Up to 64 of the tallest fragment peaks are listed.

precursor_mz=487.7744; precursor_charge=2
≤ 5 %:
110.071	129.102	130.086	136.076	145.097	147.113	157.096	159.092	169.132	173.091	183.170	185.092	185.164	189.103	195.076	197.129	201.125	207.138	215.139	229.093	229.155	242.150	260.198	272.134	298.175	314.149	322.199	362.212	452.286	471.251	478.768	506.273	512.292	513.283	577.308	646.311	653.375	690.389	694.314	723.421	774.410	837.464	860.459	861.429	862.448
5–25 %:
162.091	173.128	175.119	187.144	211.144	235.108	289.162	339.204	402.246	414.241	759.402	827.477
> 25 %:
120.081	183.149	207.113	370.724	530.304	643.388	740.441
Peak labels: 175.119 y1 +R, 289.162 y2 +N, 402.246 y3 +I, 530.304 y4 +Q, 643.388 y5 +I, 322.199 y5++, 740.441 y6 +P, 370.724 y6++, 827.477 y7 +S, 414.241 y7++, 235.108 b2 +FS, 272.134 y2-NH3, 512.292 y4-H2O, 513.283 y4-NH3, 723.421 y6-NH3, 362.212 y6-NH3++, 314.149 b3-H2O, 207.113 a2, 478.768 prec-H2O++, 157.096 SP-CO internal, 183.149 PI-CO internal, 185.092 SP internal, 211.144 PI internal, 242.150 IQ internal, 298.175 SPI internal, 339.204 PIQ internal, 452.286 PIQI internal, 120.081 imm. F
Assignment: FSPIQINR
Est. probability: 99%
PTMs: none | Molecular formula: C44H71N13O12 | Calculated monoisotopic mass: 973.5345 Da | Precursor mass error: -0.3 ppm | Cleavages seen: 7 of 7 | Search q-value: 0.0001

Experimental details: The analysed material came from Scophthalmus maximus. Experimental condition: material: liver lipid droplets; time: 48 hours post-injection; treatment: PBS injection (control). Digestion enzyme: trypsin. Acquisition details: instrument Q Exactive HF, fragmentation HCD.